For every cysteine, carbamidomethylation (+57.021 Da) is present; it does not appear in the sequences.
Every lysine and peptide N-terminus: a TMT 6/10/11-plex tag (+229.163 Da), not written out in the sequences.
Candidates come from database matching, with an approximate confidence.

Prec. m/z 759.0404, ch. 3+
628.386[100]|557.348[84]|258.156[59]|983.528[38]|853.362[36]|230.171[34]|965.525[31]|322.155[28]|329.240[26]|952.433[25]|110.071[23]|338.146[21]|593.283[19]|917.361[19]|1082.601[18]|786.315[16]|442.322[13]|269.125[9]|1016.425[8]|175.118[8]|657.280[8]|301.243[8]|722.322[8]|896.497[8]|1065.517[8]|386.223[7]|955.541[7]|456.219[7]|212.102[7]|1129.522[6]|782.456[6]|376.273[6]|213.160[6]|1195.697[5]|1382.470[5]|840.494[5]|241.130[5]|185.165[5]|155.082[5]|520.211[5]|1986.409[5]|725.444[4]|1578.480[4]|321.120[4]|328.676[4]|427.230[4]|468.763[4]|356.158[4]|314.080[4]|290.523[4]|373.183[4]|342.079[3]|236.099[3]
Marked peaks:
175.118 y1
322.155 y2
329.240 b1
442.322 b2
557.348 b3
628.386 b4
725.444 b5
782.456 b6
896.497 b8
983.528 b9
1082.601 b10
1195.697 b11
258.156 y2-CH4SO
373.183 y3-CH4SO
917.361 y7-CH4SO
1016.425 y8-CH4SO
965.525 b9-H2O
301.243 a1
955.541 a9
155.082 internal-PG
185.165 internal-VL-CO
212.102 internal-PGG
213.160 internal-VL
269.125 internal-PGGG
356.158 internal-PGGGS
110.071 imm. H
230.171 intact tag
Proposed peptide: VLDAPGGGSVLVM[Oxidation]EHMDM[Oxidation]R
P(correct): 65%
Alternatives: VLDAPGGGSVLVMEHM[Oxidation]DM[Oxidation]R (30%)
From protein: Ketosamine-3-kinase (FN3KRP, Q9HA64) | Neutral mass: 2274.099 Da

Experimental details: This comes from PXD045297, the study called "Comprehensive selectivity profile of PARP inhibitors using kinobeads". Sampled organism(s): Homo sapiens. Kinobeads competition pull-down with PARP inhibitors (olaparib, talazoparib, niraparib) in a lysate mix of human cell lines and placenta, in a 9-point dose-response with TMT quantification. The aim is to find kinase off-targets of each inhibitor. Sample details: material: lysate mix of HEK293, K-562, HepG2 cells and placenta; method: kinobeads pull-down, TMT labelled. The enzyme used for digestion was trypsin.